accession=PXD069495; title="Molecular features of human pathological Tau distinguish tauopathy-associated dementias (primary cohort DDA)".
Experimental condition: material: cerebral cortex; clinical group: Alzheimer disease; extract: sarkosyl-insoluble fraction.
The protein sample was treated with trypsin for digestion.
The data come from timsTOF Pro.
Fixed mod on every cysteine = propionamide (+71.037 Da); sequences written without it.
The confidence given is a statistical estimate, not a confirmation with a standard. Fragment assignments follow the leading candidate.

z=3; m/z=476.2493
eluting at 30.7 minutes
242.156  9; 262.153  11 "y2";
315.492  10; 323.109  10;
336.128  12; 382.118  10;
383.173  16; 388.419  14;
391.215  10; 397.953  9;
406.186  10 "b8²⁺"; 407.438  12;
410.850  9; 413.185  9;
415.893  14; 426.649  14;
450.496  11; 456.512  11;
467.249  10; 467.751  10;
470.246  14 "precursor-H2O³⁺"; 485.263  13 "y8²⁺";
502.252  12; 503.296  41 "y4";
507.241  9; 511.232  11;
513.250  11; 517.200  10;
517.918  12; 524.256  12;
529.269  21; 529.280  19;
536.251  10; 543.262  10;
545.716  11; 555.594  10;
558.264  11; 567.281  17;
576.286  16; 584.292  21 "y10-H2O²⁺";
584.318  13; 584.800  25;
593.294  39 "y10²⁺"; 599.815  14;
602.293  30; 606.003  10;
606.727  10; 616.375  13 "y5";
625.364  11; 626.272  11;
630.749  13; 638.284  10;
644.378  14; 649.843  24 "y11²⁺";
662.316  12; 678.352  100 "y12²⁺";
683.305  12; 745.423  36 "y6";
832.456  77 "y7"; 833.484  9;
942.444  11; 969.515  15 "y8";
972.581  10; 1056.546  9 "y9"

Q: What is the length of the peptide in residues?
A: Length: 13 residues.

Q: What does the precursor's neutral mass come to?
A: With 1.00728 as the proton mass, (m/z − 1.00728) × 3 = 1425.726 Da.

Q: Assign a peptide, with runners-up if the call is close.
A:
1) AGIESHSELQISR, 0.99